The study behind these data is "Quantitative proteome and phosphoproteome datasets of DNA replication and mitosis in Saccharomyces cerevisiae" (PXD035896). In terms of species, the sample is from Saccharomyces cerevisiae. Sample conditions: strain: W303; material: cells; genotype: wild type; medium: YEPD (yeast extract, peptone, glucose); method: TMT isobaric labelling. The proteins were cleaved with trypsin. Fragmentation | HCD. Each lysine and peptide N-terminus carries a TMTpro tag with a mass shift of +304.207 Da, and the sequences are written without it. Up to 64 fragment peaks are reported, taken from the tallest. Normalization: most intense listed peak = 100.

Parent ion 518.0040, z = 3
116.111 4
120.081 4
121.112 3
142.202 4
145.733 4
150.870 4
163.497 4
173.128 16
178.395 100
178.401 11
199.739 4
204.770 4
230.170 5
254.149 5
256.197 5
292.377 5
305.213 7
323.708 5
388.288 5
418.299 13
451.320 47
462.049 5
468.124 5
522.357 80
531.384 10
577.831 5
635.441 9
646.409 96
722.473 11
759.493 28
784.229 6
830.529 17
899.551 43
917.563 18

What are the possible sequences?
LLDLASIAK
P(correct): 99%

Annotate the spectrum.
305.21 [intact tag], 418.30 [b1], 451.32 [y1], 522.36 [y2], 531.38 [b2], 635.44 [y3], 646.41 [b3], 722.47 [y4], 759.49 [b4], 830.53 [b5], 899.55 [b6-H2O], 917.56 [b6]

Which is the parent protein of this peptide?
tRNA (32-2'-O)-methyltransferase regulator TRM732 (TRM732, Q03496), residues 962 to 970.

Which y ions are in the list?
y1, y2, y3 and y4.

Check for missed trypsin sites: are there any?
The peptide contains none.

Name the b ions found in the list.
b1, b2, b3, b4, b5 and b6.